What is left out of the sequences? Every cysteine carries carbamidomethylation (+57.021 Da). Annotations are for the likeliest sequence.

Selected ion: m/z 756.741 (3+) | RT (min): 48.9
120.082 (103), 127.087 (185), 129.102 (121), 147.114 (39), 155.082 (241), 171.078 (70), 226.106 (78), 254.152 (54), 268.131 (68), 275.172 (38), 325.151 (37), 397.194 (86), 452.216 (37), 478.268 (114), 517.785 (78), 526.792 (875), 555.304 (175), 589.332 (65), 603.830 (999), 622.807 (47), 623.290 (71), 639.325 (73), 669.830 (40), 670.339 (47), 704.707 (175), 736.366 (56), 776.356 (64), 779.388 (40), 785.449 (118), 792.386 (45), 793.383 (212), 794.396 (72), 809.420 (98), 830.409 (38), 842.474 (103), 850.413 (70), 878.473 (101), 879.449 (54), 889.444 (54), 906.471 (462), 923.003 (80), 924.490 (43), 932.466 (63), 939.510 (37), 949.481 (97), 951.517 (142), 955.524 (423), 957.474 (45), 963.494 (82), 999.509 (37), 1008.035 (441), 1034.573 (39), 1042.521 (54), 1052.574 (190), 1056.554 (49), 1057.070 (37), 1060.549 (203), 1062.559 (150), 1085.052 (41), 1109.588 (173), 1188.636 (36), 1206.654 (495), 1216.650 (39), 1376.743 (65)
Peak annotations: y(1) (147.11), y(3) (275.17), y(6) (589.33), y(8) (785.45), y(9) (842.47), y(10) (955.52), y(10)++ (478.27), y(11) (1052.57), y(11)++ (526.79), y(12) (1109.59), y(12)++ (555.30), y(13) (1206.65), y(13)++ (603.83), y(15) (1376.74), y(20)++ (923.00), y(21)++ (951.52), y(22)++ (1008.04), y(23)++ (1056.55), y(23)+++ (704.71), y(24)++ (1085.05), b(3) (254.15), b(11) (949.48), b(12) (1062.56), b(14) (1216.65), y(11)-H2O (1034.57), y(11)-H2O++ (517.79), y(13)-H2O (1188.64), y(22)-NH3++ (999.51), b(11)-NH3 (932.47), b(21)-NH3++ (924.49), a(2) (129.10), internal-GP-CO (127.09), internal-GP (155.08), internal-P[+15.9949]G (171.08), internal-GPP[+15.9949] (268.13), internal-GPP[+15.9949]G (325.15), internal-PP[+15.9949]GPS (452.22)
Possible identities:
1) VGPP[+15.9949]GPSGNIGLPGPP[+15.9949]GPVGKEGAK - 0.90
Elemental formula: C100H162N28O32 | Matched intensity: 72% | Bond coverage: 16 of 24 | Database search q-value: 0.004 | Source protein: Collagen alpha-1(I) chain isoform X1 (COL1A1, A0A6J0TM70) | Protein positions: 873-897 | Protein's organism: Pogona vitticeps | Neutral mass: 2267.201 Da

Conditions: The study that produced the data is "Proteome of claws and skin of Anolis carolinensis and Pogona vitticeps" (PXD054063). Species in the dataset: Anolis carolinensis and Pogona vitticeps. Experimental condition: material: back skin. Proteins were digested with trypsin. Instrument used: Orbitrap Exploris 480. Fragmentation used: HCD.